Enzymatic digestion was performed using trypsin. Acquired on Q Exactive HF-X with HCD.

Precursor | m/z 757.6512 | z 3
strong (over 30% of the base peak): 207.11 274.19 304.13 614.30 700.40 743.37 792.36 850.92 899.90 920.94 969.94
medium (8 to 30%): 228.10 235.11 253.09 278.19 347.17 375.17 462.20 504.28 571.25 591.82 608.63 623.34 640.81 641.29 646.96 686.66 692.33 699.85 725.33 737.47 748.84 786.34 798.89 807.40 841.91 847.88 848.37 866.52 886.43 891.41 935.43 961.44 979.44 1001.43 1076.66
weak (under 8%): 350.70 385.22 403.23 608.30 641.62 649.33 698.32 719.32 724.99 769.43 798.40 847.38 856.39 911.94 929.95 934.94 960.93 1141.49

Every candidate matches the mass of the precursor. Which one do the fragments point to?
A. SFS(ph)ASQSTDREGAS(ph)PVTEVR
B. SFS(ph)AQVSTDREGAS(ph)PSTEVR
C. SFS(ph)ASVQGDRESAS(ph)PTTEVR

Pick A, SFS(ph)ASQSTDREGAS(ph)PVTEVR. b and y ions matched in the spectrum: 13 for A, 7 for B and 7 for C.

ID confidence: probable, 95%
Peak annotations:
* 207.11 = a_2
* 235.11 = b_2
* 274.19 = y_2
* 304.13 = b_3-H3PO4
* 350.70 = y_6++
* 375.17 = b_4-H3PO4
* 403.23 = y_3
* 462.20 = b_5-H3PO4
* 504.28 = y_4
* 591.82 = y_11-H3PO4++
* 640.81 = y_11++
* 649.33 = y_12-H3PO4++
* 698.32 = y_12++
* 699.85 = y_13-H3PO4++
* 700.40 = y_6
* 724.99 = precursor-H3PO4+++
* 743.37 = y_14-H3PO4++
* 748.84 = y_13++
* 769.43 = y_7-H3PO4
* 792.36 = y_14++
* 807.40 = y_15-H3PO4++
* 847.38 = y_15-H2O++
* 847.88 = y_15-NH3++
* 850.92 = y_16-H3PO4++
* 856.39 = y_15++
* 886.43 = y_17-H3PO4++
* 899.90 = y_16++
* 935.43 = y_17++
* 969.94 = y_18-H3PO4++